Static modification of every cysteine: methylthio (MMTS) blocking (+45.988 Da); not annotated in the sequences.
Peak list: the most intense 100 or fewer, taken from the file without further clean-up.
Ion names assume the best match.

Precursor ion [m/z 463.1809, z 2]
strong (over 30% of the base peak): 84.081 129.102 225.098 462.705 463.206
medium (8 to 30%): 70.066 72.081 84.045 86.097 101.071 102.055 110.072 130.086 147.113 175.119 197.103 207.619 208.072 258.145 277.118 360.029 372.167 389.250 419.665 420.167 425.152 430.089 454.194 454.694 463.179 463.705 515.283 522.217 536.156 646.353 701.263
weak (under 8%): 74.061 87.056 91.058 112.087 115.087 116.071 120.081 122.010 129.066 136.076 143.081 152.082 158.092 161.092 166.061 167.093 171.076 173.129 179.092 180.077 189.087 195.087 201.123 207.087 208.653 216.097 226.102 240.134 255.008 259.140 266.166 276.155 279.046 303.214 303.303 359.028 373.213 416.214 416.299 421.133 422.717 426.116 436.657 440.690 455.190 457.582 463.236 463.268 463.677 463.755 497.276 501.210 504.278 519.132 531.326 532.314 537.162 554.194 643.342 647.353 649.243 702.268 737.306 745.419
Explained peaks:
84.045  Imm-E-H2O
84.081  Imm-K-NH3
102.055  Imm-E
110.072  Imm-H
120.081  Imm-F
129.102  y1-H2O
130.086  y1-NH3
147.113  y1
197.103  a2
207.087  b2-H2O
225.098  b2
226.102  b2 isotope
258.145  y2-H2O
276.155  y2
372.167  b3
419.665  y6++
420.167  y6++ isotope
425.152  y3
426.116  int FEC
463.179  precursor++
501.210  b4
554.194  y4
701.263  y5
702.268  y5 isotope
Putative IDs:
1. SHFECEK: confident, 99%
Modified residues: only the fixed ones | Molecular formula: C38H56N10O13S2 | Theoretical neutral mass: 924.3470 Da | Error: +0.3 ppm | Explained intensity: 39% | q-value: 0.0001 | Source protein: Tight junction protein 2 (Tjp2, Q9Z0U1) | Measured neutral mass: 924.347 Da | Order taken from the database: none
Probably co-isolated: KGTEVQVDDIKR, 3+, precursor 463.26. Ions: y1 175.119, y2 303.214, b4 416.214, y3 416.299, b5 515.283, y4 531.326, b6 643.342, y5 646.353, y6 745.419

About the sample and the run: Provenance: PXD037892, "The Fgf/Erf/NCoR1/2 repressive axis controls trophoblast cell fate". Material from Mus musculus was analysed. Digestion: trypsin. The peptide ions were fragmented by HCD.